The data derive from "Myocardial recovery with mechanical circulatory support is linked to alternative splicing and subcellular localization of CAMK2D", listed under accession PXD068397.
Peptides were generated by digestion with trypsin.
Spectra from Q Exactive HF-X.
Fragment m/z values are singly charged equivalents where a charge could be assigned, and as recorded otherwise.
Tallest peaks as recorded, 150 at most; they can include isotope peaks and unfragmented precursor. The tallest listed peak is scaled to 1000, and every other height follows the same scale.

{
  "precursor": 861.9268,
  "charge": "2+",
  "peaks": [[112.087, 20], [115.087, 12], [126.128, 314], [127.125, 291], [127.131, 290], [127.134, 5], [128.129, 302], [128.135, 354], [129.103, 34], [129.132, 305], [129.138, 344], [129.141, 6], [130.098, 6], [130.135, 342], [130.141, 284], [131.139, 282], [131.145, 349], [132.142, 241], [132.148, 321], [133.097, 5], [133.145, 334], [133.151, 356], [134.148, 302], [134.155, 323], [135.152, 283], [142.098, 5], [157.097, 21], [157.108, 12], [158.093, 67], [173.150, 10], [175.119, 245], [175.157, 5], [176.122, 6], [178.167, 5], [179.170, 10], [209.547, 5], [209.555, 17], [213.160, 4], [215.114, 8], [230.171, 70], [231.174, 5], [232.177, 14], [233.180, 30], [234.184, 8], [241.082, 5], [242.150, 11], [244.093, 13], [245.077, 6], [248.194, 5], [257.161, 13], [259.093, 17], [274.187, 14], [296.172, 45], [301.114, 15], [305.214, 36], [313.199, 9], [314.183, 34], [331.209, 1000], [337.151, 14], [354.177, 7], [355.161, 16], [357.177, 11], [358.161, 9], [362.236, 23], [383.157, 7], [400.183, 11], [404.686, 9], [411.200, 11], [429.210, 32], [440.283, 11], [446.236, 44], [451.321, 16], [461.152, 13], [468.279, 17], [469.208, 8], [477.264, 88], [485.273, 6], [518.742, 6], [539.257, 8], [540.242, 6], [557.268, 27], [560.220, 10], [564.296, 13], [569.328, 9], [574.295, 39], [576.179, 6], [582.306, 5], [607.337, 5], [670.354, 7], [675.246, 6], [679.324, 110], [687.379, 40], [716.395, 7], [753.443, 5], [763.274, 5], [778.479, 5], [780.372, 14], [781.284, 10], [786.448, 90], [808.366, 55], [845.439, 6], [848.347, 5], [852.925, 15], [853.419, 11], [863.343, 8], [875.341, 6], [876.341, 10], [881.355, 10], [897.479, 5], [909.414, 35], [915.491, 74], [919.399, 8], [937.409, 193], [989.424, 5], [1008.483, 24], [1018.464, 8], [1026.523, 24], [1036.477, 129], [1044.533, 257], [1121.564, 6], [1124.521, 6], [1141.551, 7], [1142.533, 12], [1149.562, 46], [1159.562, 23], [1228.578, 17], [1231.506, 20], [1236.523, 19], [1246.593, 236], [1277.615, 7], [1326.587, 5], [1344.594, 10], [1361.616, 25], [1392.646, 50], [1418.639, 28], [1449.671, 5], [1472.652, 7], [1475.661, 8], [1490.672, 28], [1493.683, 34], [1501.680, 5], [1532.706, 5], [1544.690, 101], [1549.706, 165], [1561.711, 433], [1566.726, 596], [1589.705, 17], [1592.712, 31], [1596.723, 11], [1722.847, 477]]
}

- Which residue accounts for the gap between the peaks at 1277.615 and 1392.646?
  The match is aspartate (D): gap 115.031, residue mass 115.027.

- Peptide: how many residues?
  13 amino acid residues.

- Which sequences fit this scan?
  [TMTpro]-GDSDEEVIQDGVR
Chance of being right: 99%

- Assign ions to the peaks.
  {"175.119": "y1", "274.187": "y2", "331.209": "y3", "446.236": "y4", "574.295": "y5", "687.379": "y6", "786.448": "y7", "915.491": "y8", "1044.533": "y9", "1159.562": "y10", "1246.593": "y11", "1361.616": "y12", "362.236": "b1", "477.264": "b2", "564.296": "b3", "679.324": "b4", "808.366": "b5", "937.409": "b6", "1036.477": "b7", "1149.562": "b8", "1277.615": "b9", "1392.646": "b10", "1449.671": "b11", "157.108": "y1-H2O", "158.093": "y1-NH3", "257.161": "y2-NH3", "313.199": "y3-H2O", "314.183": "y3-NH3", "429.210": "y4-NH3", "557.268": "y5-NH3", "670.354": "y6-NH3", "897.479": "y8-H2O", "1026.523": "y9-H2O", "1141.551": "y10-H2O", "1142.533": "y10-NH3", "1228.578": "y11-H2O", "1344.594": "y12-NH3", "919.399": "b6-H2O", "1018.464": "b7-H2O", "780.372": "a5", "909.414": "a6", "1008.483": "a7", "1121.564": "a8", "852.925": "p-H2O++", "1722.847": "p", "129.103": "internal-GV-CO", "157.097": "internal-GV", "213.160": "internal-VI", "241.082": "internal-EE-H2O", "242.150": "internal-IQ", "244.093": "internal-QD", "245.077": "internal-DE", "259.093": "internal-EE", "301.114": "internal-QDG", "357.177": "internal-IQD", "358.161": "internal-EEV", "400.183": "internal-QDGV", "461.152": "internal-SDEE", "112.087": "imm R-NH3", "305.214": "tag ion", "126.128": "reporter ion", "127.125": "reporter ion", "127.131": "reporter ion", "127.134": "reporter ion", "128.129": "reporter ion", "128.135": "reporter ion", "129.132": "reporter ion", "129.138": "reporter ion", "129.141": "reporter ion", "130.135": "reporter ion", "130.141": "reporter ion", "131.139": "reporter ion", "131.145": "reporter ion", "132.142": "reporter ion", "132.148": "reporter ion", "133.145": "reporter ion", "133.151": "reporter ion", "134.148": "reporter ion", "134.155": "reporter ion", "135.152": "reporter ion", "176.122": "y1 13C", "853.419": "p-H2O++ 13C"}

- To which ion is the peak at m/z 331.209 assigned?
  m/z 331.209: y3, the last 3 residues (GVR), charge 1+.

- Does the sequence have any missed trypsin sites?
  Count: 0.